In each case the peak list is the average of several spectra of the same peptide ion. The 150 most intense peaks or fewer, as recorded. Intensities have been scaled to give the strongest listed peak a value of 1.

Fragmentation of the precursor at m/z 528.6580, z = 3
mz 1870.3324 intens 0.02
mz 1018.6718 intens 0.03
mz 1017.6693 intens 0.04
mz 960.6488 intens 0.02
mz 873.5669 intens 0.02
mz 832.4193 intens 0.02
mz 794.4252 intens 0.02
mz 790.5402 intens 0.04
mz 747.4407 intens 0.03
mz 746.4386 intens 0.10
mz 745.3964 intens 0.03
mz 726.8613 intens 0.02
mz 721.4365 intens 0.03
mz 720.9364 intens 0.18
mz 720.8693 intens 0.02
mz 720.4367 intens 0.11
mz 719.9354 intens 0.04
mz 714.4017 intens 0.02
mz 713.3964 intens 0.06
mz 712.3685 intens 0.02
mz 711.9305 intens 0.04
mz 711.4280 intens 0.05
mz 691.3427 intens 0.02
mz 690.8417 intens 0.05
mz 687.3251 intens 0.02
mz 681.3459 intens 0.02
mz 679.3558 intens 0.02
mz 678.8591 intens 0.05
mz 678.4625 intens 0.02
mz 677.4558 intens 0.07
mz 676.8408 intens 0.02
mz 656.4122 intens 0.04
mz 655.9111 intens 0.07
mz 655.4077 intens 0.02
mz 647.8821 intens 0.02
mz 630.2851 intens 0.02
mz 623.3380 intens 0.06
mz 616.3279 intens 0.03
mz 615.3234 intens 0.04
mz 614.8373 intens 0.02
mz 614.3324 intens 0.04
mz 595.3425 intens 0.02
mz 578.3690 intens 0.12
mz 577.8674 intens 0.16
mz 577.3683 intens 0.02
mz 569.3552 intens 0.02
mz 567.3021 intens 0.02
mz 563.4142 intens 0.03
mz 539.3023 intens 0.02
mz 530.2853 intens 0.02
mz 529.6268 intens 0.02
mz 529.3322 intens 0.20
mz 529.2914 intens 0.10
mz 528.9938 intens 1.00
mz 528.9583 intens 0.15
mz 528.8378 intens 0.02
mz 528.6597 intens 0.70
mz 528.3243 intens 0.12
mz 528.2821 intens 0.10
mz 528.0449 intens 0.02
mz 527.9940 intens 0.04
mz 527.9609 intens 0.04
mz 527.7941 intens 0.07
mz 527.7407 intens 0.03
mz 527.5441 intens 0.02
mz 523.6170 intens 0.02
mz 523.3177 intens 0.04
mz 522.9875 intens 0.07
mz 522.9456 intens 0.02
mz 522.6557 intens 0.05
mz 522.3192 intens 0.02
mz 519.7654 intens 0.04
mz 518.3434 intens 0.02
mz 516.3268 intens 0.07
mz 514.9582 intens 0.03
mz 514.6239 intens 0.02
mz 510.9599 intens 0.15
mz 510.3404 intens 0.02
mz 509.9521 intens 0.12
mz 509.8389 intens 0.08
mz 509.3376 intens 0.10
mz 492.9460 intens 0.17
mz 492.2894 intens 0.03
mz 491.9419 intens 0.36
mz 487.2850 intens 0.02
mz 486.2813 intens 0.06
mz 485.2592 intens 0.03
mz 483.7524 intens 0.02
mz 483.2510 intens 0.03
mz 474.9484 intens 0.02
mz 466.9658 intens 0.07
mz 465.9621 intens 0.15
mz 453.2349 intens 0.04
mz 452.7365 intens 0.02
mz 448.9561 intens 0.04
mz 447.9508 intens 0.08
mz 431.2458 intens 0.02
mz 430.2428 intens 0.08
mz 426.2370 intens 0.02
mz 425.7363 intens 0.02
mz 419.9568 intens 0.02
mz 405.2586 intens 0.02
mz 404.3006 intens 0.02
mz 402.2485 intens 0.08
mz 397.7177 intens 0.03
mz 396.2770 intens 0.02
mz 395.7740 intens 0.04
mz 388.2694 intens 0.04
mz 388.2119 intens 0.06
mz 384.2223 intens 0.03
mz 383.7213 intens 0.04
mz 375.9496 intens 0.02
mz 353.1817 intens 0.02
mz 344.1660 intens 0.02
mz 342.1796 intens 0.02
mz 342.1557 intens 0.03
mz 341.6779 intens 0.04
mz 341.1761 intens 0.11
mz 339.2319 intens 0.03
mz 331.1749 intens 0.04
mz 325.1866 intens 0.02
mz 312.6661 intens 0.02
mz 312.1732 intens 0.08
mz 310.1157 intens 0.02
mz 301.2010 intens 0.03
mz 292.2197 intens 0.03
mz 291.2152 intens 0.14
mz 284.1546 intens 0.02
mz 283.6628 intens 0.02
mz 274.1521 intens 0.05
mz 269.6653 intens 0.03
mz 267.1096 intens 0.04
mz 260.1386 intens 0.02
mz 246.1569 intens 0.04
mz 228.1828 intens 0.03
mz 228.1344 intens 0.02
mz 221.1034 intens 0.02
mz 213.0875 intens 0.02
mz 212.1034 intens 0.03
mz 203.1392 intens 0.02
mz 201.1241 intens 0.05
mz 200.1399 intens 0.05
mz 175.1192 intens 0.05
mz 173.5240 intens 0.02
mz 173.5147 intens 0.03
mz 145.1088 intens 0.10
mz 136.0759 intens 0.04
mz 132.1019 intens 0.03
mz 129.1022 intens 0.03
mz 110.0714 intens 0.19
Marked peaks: 110.0714 = Imm-H; 145.1088 = intact tag; 228.1344 = internal GGL; 246.1569 = a1+; 274.1521 = b1+; 284.1546 = b4++; 291.2152 = y1+; 292.2197 = y1+ iso1; 312.6661 = b5++; 331.1749 = b2+; 339.2319 = y3++; 341.1761 = b6++; 341.6779 = b6++ iso1; 342.1796 = b6++ iso2; 395.7740 = y4++; 396.2770 = y4++ iso1; 397.7177 = b7++; 402.2485 = a3+; 430.2428 = b3+; 431.2458 = b3+ iso1; 509.3376 = y7++; 509.8389 = y7++ iso1; 510.3404 = y7++ iso2; 522.6557 = prec-H2O+++; 522.9875 = prec-NH3+++; 523.3177 = prec-NH3+++ iso1; 528.6597 = prec+++; 528.9938 = prec+++ iso1; 529.3322 = prec+++ iso2; 539.3023 = a4+; 563.4142 = y2+; 567.3021 = b4+; 569.3552 = y8-NH3++; 577.8674 = y8++; 578.3690 = y8++ iso1; 655.9111 = y10++; 656.4122 = y10++ iso1; 677.4558 = y3+; 678.4625 = y3+ iso1; 681.3459 = b6+; 790.5402 = y4+; 794.4252 = b7+; 960.6488 = y6+; 1017.6693 = y7+; 1018.6718 = y7+ iso1
Ranking:
  [iTRAQ4plex]-EGVHGGLINK[iTRAQ4plex]K[iTRAQ4plex] (prob. 0.99)
Modified residues: an iTRAQ 4-plex tag on the N-terminus, an iTRAQ 4-plex tag on K10 and an iTRAQ 4-plex tag on K11
Formula: C62[13C]9H122N19[15N]3O18
Intensity explained: 47%
Order not shown by the fragments: none

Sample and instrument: The origin of the sample is Plasmodium falciparum. The experiment used HCD for fragmentation.